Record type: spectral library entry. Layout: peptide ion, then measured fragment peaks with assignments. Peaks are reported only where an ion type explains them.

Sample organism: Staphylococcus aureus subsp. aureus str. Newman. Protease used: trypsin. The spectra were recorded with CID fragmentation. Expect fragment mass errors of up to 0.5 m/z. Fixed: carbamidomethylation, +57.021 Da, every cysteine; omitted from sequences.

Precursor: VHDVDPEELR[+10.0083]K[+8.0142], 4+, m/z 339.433
[283.63,575] = b(5)++
[304.25,22] = y(2)-NH3
[321.25,67] = y(2)
[352.14,46] = b(3)
[395.26,1000] = y(6)++
[451.23,118] = b(4)
[452.57,93] = y(7)++ or b(8)-H2O++
[566.28,56] = b(5)
Confidence: 0.99

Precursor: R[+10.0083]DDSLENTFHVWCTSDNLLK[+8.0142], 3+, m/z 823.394
[397.14,75] = b(3)
[495.36,85] = y(4)
[613.41,1000] = b(10)++
[662.96,586] = b(11)++
[691.04,143] = y(11)++
[697.49,92] = y(6)
[726.43,90] = b(6)
[872.14,97] = y(14)++
[941.51,110] = b(8) or y(8)-NH3
[958.47,198] = y(8)
[959.61,153] = y(8) 13C
[987.68,287] = b(16)++
[1036.72,172] = y(17)++
[1088.52,506] = b(9)
[1089.52,162] = b(9) 13C
[1101.21,317] = b(18)++
[1144.61,688] = y(9)
[1145.57,363] = y(9) 13C
[1157.79,226] = b(19)++
[1243.70,247] = y(10)
[1244.73,71] = y(10) 13C
Confidence: 0.99